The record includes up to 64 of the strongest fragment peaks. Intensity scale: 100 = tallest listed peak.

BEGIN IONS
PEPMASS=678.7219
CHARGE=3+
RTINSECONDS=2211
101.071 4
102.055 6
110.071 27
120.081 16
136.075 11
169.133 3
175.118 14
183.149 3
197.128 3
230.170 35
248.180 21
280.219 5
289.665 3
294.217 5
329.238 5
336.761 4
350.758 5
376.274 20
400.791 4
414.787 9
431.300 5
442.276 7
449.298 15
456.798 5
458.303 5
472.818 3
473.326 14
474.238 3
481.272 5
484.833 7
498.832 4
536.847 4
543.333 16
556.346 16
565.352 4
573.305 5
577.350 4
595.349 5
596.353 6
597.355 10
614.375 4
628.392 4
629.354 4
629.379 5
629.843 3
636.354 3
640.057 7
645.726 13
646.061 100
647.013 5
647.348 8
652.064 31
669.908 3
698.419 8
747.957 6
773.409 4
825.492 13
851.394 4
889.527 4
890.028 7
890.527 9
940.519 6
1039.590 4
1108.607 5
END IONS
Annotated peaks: y1 175.118, y4 442.276, y9 825.492, y10 940.519, y11 1039.590, b1++ 294.217, b2++ 350.758, b3++ 414.787, y12-H3PO4 1108.607, b4-H3PO4++ 449.298, b5-H3PO4++ 498.832, b6-H3PO4++ 556.346, b9-H3PO4++ 669.908, b10-H3PO4++ 698.419, b11-H3PO4++ 747.957, parent-H3PO4+++ 646.061, imm(Q) 101.071, intact tag 230.170
Leading candidate: [TMT6plex]-K[TMT6plex]IQS[Phospho]VDGGLGVPVAR 0.99
PTMs: a TMT 6/10/11-plex tag on the N-terminus, a TMT 6/10/11-plex tag on K1 and phosphorylation on S4 | Calculated mass: 2033.1440 Da | Precursor error: -0.1 ppm | Explained intensity: 43% | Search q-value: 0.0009 | Source protein: ubiquitinyl hydrolase 1 (usp36, E7F4C0) | Protein positions: 473-487 | Protein's organism: Danio rerio

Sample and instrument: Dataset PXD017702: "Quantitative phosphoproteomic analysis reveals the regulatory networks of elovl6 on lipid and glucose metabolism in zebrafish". The sample material stems from Danio rerio. Sample details: material: liver; extract: IMAC phosphopeptide enrichment; tmt mix: wild type and elovl6 knockout livers. Digestion enzyme: trypsin. Tandem mass spectra were obtained on Q Exactive Plus by means of HCD fragmentation.